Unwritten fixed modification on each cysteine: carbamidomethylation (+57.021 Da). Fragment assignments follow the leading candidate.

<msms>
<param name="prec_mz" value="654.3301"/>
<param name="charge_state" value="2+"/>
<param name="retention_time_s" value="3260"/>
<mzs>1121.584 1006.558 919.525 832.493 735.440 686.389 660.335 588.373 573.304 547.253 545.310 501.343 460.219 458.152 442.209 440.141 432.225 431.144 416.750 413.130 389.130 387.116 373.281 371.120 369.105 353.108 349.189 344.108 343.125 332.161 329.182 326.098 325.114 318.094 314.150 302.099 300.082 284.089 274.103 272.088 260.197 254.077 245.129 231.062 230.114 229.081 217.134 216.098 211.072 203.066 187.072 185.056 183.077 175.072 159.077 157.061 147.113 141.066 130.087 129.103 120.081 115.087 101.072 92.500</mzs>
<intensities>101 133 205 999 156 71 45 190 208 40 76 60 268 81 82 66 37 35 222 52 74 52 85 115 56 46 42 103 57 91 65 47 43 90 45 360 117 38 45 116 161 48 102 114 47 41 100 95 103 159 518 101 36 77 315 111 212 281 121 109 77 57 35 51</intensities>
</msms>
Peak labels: 147.113 = y1, 260.197 = y2, 373.281 = y3, 501.343 = y4, 588.373 = y5, 735.440 = y6, 832.493 = y7, 416.750 = y7^2, 919.525 = y8, 1006.558 = y9, 1121.584 = y10, 187.072 = b2, 302.099 = b3, 389.130 = b4, 129.103 = y1-H2O, 130.087 = y1-NH3, 284.089 = b3-H2O, 371.120 = b4-H2O, 458.152 = b5-H2O, 159.077 = a2, 274.103 = a3, 157.061 = SS-H2O internal, 175.072 = SS internal, 185.056 = DS-H2O internal, 203.066 = DS internal, 216.098 = SQ internal, 217.134 = PF-CO internal, 231.062 = DD internal, 245.129 = PF internal, 300.082 = DDS-H2O internal, 314.150 = SPF-H2O internal, 318.094 = DDS internal, 329.182 = SQI internal, 332.161 = SPF internal, 460.219 = PFSQ internal, 573.304 = PFSQI internal, 686.389 = PFSQIL internal, 101.072 = immonium Q, 120.081 = immonium F
Shortlist:
1. ADDSSPFSQILK (confidence 99%)
Mods: none | Monoisotopic mass: 1306.6405 Da | Mass error: +3.9 ppm | Bond coverage: 10 of 11 | Precursor neutral mass: 1306.646 Da | Peptide ends: one end was not made by the enzyme

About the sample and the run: Protease used: trypsin. Dissociation method: HCD.